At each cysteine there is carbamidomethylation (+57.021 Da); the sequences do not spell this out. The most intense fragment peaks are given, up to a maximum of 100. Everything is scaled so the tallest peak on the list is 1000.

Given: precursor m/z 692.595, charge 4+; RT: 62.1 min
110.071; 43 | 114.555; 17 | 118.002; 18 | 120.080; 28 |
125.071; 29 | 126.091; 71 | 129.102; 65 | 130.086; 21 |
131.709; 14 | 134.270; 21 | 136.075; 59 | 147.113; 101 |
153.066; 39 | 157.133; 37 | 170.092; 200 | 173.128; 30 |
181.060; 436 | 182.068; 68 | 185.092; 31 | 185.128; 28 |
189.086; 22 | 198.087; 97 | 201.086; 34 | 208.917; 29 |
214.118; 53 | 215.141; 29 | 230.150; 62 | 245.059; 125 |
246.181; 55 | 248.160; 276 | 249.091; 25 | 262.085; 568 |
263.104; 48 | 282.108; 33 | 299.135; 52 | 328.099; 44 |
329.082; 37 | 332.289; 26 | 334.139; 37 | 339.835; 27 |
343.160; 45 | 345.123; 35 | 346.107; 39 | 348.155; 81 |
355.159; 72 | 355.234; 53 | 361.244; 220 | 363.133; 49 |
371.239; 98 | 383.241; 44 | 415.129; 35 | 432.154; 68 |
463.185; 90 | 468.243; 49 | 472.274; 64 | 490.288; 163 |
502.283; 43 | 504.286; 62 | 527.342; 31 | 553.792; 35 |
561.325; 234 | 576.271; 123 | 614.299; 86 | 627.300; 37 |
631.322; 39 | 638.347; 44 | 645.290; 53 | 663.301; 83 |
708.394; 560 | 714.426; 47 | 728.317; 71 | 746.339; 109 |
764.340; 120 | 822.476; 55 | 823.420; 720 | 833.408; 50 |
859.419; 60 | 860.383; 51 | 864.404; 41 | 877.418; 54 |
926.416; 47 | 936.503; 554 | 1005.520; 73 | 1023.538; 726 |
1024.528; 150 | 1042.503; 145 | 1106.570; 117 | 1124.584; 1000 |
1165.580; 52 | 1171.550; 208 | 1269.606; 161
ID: ALK(ac)PGEALVQTEYCGVCHTDLHVK
P(correct): 40%
Could also be: something else 60%
Peak assignments: 147.113 -> y1, 246.181 -> y2, 383.241 -> y3, 1165.580 -> y10, 663.301 -> y11++, 185.128 -> b2, 355.234 -> b3, 638.347 -> b6, 822.476 -> b8, 129.102 -> y1-H2O, 130.086 -> y1-NH3, 157.133 -> a2, 110.071 -> imm. H, 126.091 -> imm. K(ac)-NH3, 136.075 -> imm. Y

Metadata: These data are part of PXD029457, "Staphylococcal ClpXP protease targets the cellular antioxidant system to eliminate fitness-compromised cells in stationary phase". Sample species: Staphylococcus aureus. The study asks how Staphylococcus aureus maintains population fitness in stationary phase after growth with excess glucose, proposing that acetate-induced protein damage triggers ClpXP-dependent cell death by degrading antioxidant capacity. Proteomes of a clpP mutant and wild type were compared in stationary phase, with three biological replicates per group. Protease used: trypsin. The spectra were recorded on Orbitrap Fusion Lumos.